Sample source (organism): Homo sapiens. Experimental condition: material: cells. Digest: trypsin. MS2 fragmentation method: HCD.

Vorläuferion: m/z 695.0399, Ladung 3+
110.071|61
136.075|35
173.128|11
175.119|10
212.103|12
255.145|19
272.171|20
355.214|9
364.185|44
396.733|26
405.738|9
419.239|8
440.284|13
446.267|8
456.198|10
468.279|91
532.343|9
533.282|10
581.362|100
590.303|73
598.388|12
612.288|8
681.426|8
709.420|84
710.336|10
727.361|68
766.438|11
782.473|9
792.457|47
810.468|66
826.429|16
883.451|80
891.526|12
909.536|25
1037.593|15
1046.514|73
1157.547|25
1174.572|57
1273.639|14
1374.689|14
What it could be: {"(+304.21)-YLQTVQYGVHGNFPR": "99%"}
PTMs: a TMTpro tag on the N-terminus
Molecular formula: C90[13C]7H144N24[15N]2O25
Theoretical neutral mass: 2082.0971 Da
Precursor error: +0.3 ppm
Intensity explained: 91%
Bond coverage: 14 of 14
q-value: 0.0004
Protein: Helicase-like transcription factor (HLTF, Q14527)
Location: 13-27
Measured neutral mass: 2082.098 Da
Order not shown by the fragments: none
Fragment matches:
110.071|61 immonium H
136.075|35 immonium Y
173.128|11 none
175.119|10 y1
212.103|12 none
255.145|19 y2-17
272.171|20 y2
355.214|9 none
364.185|44 y6^2
396.733|26 none
405.738|9 none
419.239|8 y3
440.284|13 a1
446.267|8 none
456.198|10 int HGNF
468.279|91 b1
532.343|9 none
533.282|10 y4
581.362|100 b2
590.303|73 y5
598.388|12 none
612.288|8 none
681.426|8 a3
709.420|84 b3
710.336|10 y6-17
727.361|68 y6
766.438|11 none
782.473|9 a4
792.457|47 b4-18
810.468|66 b4
826.429|16 y7
883.451|80 y8
891.526|12 b5-18
909.536|25 b5
1037.593|15 b6
1046.514|73 y9
1157.547|25 y10-17
1174.572|57 y10
1273.639|14 y11
1374.689|14 y12